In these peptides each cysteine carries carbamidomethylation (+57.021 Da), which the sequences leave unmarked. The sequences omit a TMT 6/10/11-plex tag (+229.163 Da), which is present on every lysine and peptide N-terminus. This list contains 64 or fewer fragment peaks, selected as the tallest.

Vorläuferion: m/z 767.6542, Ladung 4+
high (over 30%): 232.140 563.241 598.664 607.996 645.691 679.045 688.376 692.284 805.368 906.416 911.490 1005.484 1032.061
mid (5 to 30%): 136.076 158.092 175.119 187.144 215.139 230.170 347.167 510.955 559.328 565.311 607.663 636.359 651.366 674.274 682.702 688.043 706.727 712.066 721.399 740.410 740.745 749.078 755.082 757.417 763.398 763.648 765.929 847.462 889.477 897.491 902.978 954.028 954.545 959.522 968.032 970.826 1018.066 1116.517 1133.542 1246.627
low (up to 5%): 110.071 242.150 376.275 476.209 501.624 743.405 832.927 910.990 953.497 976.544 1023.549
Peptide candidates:
1. TLDREEKAEYQLQVTLESEDGR (99%)
PTMs: only the fixed ones | Elemental formula: C125[13C]8H217N33[15N]2O47 | Calculated monoisotopic mass: 3066.5875 Da | Error: +0.1 ppm | Intensity explained: 78% | Protein's organism: Mus musculus | Residues whose order the peaks leave open: T1-D3, R4-E9
Annotation:
- imm(Y), 136.076
- y1-NH3, 158.092
- y1, 175.119
- int(TL-CO), 187.144
- int(TL), 215.139
- whole tag, 230.170
- y2, 232.140
- int(QL), 242.150
- y3, 347.167
- y4, 476.209
- b9^3, 510.955
- b3, 559.328
- y5, 563.241
- b10^3, 565.311
- b11^3, 607.996
- b12^3, 645.691
- y6-H2O, 674.274
- b13^3, 688.376
- y6, 692.284
- b14^3, 721.399
- b15^3, 755.082
- b9-NH3^2, 757.417
- precursor-NH3^4, 763.398
- precursor-NH3^4 M+1, 763.648
- b9^2, 765.929
- y7, 805.368
- b10^2, 847.462
- b11-NH3^2, 902.978
- y8, 906.416
- b11^2, 911.490
- b12-NH3^2, 959.522
- b12^2, 968.032
- y9, 1005.484
- b13-NH3^2, 1023.549
- b13^2, 1032.061
- y10-NH3, 1116.517
- y10, 1133.542
- y11, 1246.627

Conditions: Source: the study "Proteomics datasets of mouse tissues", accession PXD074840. The specimen is from Mus musculus. The digesting enzyme was trypsin. MS/MS on Orbitrap Exploris 240, fragmentation by HCD.